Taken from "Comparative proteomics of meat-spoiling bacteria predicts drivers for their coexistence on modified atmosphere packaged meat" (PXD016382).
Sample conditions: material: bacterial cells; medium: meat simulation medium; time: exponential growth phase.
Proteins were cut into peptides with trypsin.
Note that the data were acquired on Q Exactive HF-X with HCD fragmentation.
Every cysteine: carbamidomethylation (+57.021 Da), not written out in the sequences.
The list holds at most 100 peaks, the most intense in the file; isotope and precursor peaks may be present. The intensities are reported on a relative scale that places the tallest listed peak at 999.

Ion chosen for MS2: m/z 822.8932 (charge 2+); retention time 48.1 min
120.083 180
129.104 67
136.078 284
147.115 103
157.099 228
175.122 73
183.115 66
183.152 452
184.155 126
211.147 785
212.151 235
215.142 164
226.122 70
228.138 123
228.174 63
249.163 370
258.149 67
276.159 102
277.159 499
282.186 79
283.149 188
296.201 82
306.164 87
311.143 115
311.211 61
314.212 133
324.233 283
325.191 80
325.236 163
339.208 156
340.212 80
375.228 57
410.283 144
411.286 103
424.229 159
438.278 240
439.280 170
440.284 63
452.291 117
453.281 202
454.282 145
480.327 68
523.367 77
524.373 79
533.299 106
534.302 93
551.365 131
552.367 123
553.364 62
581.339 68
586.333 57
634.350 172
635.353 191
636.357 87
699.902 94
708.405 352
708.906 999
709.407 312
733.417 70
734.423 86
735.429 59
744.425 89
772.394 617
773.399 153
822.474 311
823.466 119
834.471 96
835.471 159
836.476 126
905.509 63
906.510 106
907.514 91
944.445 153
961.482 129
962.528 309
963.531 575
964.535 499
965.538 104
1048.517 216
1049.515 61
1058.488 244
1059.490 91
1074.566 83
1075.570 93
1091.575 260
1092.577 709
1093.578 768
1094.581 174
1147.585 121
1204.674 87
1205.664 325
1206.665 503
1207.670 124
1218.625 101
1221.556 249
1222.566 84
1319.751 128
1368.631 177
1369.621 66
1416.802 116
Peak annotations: 120.08 [imm(F)]; 136.08 [imm(Y)]; 175.12 [y1]; 249.16 [a2]; 277.16 [b2]; 424.23 [b3]; 772.39 [y6]; 773.40 [y6 isotope]; 944.45 [y8]; 1058.49 [y9]; 1059.49 [y9 isotope]; 1221.56 [y10]; 1222.57 [y10 isotope]; 1368.63 [y11]
ID: IYFYNGDPEEIER
Confidence: 99%
Modifications: none | Calculated monoisotopic mass: 1643.7468 Da | Precursor error: +15.2 ppm | Intensity explained: 18%
Likely co-fragmented peptide: VGAPLIEGATVTGTVEK (2+, m/z 821.47): 147.12 [y1]; 157.10 [b2]; 228.14 [b3]; 276.16 [y2]; 325.19 [b4]; 375.23 [y3]; 438.28 [b5]; 533.30 [y5]; 551.37 [b6]; 634.35 [y6]; 733.42 [y7]; 834.47 [y8]; 905.51 [y9]; 962.53 [y10]; 1091.58 [y11]